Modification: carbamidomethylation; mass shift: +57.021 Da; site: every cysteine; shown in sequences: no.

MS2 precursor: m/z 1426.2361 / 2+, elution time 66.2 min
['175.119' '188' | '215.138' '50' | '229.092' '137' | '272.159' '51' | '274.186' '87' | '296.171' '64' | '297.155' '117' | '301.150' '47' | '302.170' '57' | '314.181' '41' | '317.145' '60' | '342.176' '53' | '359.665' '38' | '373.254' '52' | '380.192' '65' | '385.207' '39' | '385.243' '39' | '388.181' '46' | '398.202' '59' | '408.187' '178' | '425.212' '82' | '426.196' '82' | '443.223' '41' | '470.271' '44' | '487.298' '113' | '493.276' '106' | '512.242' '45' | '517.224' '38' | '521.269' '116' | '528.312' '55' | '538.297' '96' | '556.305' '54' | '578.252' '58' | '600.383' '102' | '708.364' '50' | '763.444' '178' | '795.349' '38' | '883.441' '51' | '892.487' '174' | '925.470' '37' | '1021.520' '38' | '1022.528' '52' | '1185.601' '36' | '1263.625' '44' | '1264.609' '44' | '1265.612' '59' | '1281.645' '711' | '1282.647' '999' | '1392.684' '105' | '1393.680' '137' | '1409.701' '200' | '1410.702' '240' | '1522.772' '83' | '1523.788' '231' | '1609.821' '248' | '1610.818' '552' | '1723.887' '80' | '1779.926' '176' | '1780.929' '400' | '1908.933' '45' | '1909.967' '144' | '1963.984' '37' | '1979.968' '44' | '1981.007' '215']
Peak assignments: 175.119: y1 +R; 274.186: y2 +V; 373.254: y3 +V; 487.298: y4 +N; 600.383: y5 +L; 763.444: y6 +Y; 892.487: y7 +E; 1021.520: y8 +E; 1281.645: y10 +PY; 1409.701: y11 +Q; 1522.772: y12 +L; 1609.821: y13 +S; 1779.926: y15 +GL; 229.092: b3 +GNG; 342.176: b4 +L; 443.223: b5 +T; 556.305: b6 +L; 470.271: y4-NH3; 1263.625: y10-H2O; 1264.609: y10-NH3; 1392.684: y11-NH3; 425.212: b5-H2O; 426.196: b5-NH3; 538.297: b6-H2O; 925.470: b10-H2O; 314.181: a4; 528.312: a6; 215.138: int(LT); 272.159: int(GLT); 301.150: int(TQA); 302.170: int(TLS); 317.145: int(STQ); 385.243: int(GLTL); 388.181: int(STQA); 795.349: int(PYEEYL); 1265.612: y10-NH3 isotope; 1282.647: y10 isotope; 1393.680: y11-NH3 isotope; 1410.702: y11 isotope
Proposed sequence: GNGLTLSTQAEGLSLQPYEEYLNVVR
Match confidence: 99%
Mods: none
Precursor error: +6.2 ppm
Matched intensity: 64%
Bond coverage: 17 of 25
Protein match: Laminin subunit alpha-1 (LAMA1, P25391)
Residues: 614-639
Measured neutral mass: 2850.458 Da
Order not fixed by the main ion series: G1-G3, S7-E11, G12-L13, P17-Y18

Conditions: The biological source of the sample is Homo sapiens. Conditions of this sample: clinical group: histologically normal; time: fetal; material: testis; extract: basic reversed-phase peptide fractionation; method: basic reversed-phase fractionation, LTQ Orbitrap Elite; fraction: 26. Digested with trypsin. Fragmentation: HCD.